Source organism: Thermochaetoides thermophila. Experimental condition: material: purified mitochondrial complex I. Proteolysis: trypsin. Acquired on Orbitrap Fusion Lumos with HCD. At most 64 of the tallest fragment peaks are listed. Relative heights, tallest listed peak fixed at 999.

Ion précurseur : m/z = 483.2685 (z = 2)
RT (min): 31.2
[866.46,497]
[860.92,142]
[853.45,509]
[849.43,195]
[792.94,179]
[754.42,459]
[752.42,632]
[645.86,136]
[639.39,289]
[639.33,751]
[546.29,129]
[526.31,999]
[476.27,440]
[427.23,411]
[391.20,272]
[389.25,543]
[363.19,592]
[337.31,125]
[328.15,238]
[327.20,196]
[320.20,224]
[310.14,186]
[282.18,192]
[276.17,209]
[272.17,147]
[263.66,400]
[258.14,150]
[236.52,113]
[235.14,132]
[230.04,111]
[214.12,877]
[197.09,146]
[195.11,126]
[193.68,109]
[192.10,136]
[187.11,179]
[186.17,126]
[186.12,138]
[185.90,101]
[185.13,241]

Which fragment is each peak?
363.19 is y3 +SEK; 476.27 is y4 +I; 639.33 is y5 +Y; 752.42 is y6 +I; 866.46 is y7 +N; 214.12 is b2 +VN; 327.20 is b3 +I; 258.14 is y2-18; 849.43 is y7-17; 197.09 is b2-17; 186.12 is a2; 391.20 is NIY internal

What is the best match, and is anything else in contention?
1. VNIYISEK	confident, 99%

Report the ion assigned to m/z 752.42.
The ion at m/z 752.42 is y6, corresponding to the last 6 residues (IYISEK), charge 1+.